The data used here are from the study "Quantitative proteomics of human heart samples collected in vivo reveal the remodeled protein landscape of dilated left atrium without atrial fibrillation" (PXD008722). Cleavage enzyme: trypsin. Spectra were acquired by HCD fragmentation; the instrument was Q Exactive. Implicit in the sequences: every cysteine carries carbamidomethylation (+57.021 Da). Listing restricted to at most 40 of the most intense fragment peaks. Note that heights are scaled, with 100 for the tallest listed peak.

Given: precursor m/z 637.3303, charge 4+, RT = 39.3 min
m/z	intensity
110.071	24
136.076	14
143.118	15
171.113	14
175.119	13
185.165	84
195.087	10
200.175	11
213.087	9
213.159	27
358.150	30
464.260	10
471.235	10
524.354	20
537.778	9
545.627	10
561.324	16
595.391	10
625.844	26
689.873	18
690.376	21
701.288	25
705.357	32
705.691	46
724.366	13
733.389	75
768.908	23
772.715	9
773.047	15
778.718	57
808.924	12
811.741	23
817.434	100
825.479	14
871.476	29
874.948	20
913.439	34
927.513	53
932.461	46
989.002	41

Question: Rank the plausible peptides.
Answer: {"IVYGHLDDPASQEIERGKSYLR": "99%"}

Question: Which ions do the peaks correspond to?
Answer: imm. H 110.071, imm. Y 136.076, y1 175.119, a2 185.165, int. GH 195.087, int. DP 213.087, b2 213.159, int. YGH 358.150, int. YGHL 471.235, y9²⁺ 561.324, y10²⁺ 625.844, y11²⁺ 689.873, y11²⁺ isotope 690.376, y18³⁺ 705.357, y18³⁺ isotope 705.691, y19³⁺ 724.366, y12²⁺ 733.389, y13²⁺ 768.908, y20³⁺ 778.718, y14-NH3²⁺ 808.924, y21³⁺ 811.741, y14²⁺ 817.434, y15²⁺ 874.948, b8 913.439, y16²⁺ 932.461, y17²⁺ 989.002

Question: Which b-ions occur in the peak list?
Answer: b2 and b8.

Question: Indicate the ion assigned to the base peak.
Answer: Assignment for m/z 817.434: y14²⁺, i.e. the last 14 residues (PASQEIERGKSYLR), charge 2+.

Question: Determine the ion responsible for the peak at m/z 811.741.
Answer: m/z 811.741 corresponds to y21³⁺, i.e. the last 21 residues (VYGHLDDPASQEIERGKSYLR), charge 3+.